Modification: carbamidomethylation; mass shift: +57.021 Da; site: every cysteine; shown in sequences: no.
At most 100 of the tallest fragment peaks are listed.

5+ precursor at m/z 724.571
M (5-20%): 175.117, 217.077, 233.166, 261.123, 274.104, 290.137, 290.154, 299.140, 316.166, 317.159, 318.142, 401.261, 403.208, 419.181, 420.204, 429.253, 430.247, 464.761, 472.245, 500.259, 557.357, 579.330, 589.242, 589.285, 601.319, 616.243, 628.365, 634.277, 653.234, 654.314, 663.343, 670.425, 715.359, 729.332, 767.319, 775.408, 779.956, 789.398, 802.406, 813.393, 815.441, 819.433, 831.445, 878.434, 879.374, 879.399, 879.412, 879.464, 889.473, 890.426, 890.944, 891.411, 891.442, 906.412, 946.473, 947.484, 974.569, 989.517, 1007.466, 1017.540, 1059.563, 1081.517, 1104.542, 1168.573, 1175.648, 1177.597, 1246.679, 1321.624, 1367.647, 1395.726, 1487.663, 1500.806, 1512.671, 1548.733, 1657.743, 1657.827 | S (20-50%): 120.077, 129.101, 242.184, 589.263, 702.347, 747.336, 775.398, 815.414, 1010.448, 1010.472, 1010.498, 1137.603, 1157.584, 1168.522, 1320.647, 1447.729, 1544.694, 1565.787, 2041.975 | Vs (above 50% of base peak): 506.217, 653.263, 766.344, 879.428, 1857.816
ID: LKPAFIKPYGTVTAANSSFLTDGASAMLIM[+15.9949]SEDR (probable)
Calculated mass: 3617.8110 Da | Bond coverage: 14 of 33 | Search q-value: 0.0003 | Source protein: Trifunctional enzyme subunit beta, mitochondrial (Hadhb, Q99JY0) | Residues: 293-326 | Precursor neutral mass: 3617.819 Da | Residues the ladder does not order: L1-K2, P3-I6, K7-A15, N16-F19, T21-A24, E32-D33
Fragment assignments: 175.12 (y1), 242.18 (b2), 274.10 (TDG internal), 316.17 (PAF internal), 419.18 (y3), 429.25 (PAFI internal), 506.22 (y4), 589.26 (y5-CH4SO), 653.26 (y5), 670.43 (b6), 702.35 (y6-CH4SO), 766.34 (y6), 779.96 (b15++), 813.39 (y15++), 879.43 (y7), 946.47 (y8-CH4SO), 989.52 (b29+++), 1010.47 (y8), 1081.52 (y9), 1104.54 (y10-CH4SO), 1168.52 (y10), 1512.67 (y14)

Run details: Material from Mus musculus was analysed. Conditions of this sample: run type: fraction series; material: cardiac mitochondria; extract: SDS-PAGE in-gel tryptic digest. Proteolytic enzyme: trypsin. Mass spectrometer: TripleTOF 5600.